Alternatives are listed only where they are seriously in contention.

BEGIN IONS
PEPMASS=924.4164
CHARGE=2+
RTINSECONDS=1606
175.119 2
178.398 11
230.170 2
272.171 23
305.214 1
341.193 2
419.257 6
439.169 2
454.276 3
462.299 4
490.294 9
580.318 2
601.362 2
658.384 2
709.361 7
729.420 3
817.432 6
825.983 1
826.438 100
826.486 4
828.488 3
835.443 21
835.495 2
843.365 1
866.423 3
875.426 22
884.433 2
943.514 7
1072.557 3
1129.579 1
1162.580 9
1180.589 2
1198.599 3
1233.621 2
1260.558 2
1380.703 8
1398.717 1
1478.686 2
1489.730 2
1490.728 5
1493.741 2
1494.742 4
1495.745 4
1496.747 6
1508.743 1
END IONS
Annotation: y1 +R 175.119, y2 +P 272.171, y3 +S(ph) 439.169, b1 +(tmtpro)-N 419.257, b2 +A 490.294, b4 +PA 658.384, b5 +A 729.420, b6 +V 828.488, b7 +D 943.514, b8 +E 1072.557, b9 +G 1129.579, y3-H3PO4 341.193, y4-H3PO4 454.276, y12-H3PO4 1260.558, b10-H3PO4 1198.599, b12-H3PO4 1478.686, a2 462.299, parent-H3PO4++ 875.426, intact tag 305.214
Interpretation: (tmtpro)-NAPAAVDEGS(ph)IS(ph)PR
Certainty: 0.99
Could also be: none
Mods: a TMTpro tag on the N-terminus, phosphorylation on S10 and phosphorylation on S12
Monoisotopic mass: 1846.8188 Da
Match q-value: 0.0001
Protein match: DNA excision repair protein ERCC-5 (ERCC5, P28715)
Residues: 373-386
Order taken from the database: P3-A4, S10-I11

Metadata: This one is from Homo sapiens. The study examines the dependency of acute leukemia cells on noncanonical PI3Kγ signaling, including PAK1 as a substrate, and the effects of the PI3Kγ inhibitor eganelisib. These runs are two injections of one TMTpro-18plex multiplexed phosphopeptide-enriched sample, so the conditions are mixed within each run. Cleavage enzyme: trypsin. The spectra come from Orbitrap Fusion Lumos, and fragmentation was by HCD.